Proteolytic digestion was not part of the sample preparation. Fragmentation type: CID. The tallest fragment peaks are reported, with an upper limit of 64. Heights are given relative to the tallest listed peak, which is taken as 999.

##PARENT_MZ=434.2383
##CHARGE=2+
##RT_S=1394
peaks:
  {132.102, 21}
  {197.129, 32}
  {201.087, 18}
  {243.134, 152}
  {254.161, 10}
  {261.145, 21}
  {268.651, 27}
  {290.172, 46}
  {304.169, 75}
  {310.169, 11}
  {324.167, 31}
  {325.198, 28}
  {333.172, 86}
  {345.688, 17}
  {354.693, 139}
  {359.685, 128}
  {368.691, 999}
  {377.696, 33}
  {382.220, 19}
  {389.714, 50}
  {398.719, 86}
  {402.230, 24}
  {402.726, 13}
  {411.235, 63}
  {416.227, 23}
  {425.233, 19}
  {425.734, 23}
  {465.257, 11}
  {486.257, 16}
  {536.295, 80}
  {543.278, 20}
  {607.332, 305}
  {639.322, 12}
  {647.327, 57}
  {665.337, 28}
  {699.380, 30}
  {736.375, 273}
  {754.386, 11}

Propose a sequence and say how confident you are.
1. APRGPGAEL - 99%

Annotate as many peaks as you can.
- b8++, 368.691
- b7, 607.332
- b8, 736.375
- y2-H2O, 243.134
- b8-H2O++, 359.685
- y8++, 398.719
- b6, 536.295
- b7++, 304.169
- y8-H2O++, 389.714
- y7, 699.380
- b3, 325.198
- b6++, 268.651
- y1, 132.102
- y2, 261.145
- y6, 543.278
- precursor-H2O++, 425.233
- b4, 382.220
- internal-AE, 201.087
- y5, 486.257
- internal-PRGPG, 465.257
- internal-PR, 254.161

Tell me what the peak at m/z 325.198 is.
The peak at m/z 325.198 is the ion b3, which here means the first 3 residues (APR), charge 1+.

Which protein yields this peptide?
Signal-induced proliferation-associated protein 1 (SIPA1, Q96FS4), residues 567 to 575.

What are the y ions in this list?
y1, y2, y5, y6, y7 and y8.